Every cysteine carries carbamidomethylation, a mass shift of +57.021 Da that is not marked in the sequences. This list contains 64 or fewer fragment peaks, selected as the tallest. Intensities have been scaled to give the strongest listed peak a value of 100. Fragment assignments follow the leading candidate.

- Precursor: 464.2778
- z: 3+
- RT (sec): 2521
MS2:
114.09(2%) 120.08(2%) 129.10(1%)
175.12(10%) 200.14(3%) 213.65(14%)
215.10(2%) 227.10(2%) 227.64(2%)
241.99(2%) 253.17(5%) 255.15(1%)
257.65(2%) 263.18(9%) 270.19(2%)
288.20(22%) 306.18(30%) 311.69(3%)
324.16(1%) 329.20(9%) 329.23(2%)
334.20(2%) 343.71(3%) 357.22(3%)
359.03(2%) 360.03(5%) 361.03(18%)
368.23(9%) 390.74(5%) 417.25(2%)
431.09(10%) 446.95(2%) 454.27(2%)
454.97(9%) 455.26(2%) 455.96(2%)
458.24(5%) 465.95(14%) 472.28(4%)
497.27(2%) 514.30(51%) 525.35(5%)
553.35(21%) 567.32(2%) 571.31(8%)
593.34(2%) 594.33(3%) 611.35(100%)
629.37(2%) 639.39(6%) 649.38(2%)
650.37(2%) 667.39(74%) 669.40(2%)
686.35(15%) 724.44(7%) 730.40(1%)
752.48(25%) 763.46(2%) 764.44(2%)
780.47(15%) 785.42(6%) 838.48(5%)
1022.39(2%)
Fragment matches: 175.12: y1; 227.10: internal PE; 227.64: b4(2+); 253.17: b2-17; 257.65: y4(2+); 270.19: b2; 288.20: y2; 306.18: y5(2+); 324.16: internal PPE; 329.23: a3; 334.20: b6(2+); 357.22: b3; 390.74: b7(2+); 417.25: y3; 497.27: y4-17; 514.30: y4; 525.35: a5; 553.35: b5; 593.34: y5-18; 594.33: y5-17; 611.35: y5; 639.39: a6; 649.38: b6-18; 650.37: b6-17; 667.39: b6; 724.44: y6; 752.48: a7; 780.47: b7; 838.48: y7
Sequence: LRSPVNLPPELR (prob. 99%)
Modified residues: none | Formula: C62H107N19O17 | Calculated monoisotopic mass: 1389.8092 Da | Error: +1.7 ppm | Protein: Tumor necrosis factor receptor superfamily member 13B (TNFRSF13B, O14836) | Residues: 108-119 | Organism: Homo sapiens | Measured neutral mass: 1389.812 Da

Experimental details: Sample source (organism): Homo sapiens. Enzyme used for proteolysis: trypsin. Fragmentation | HCD.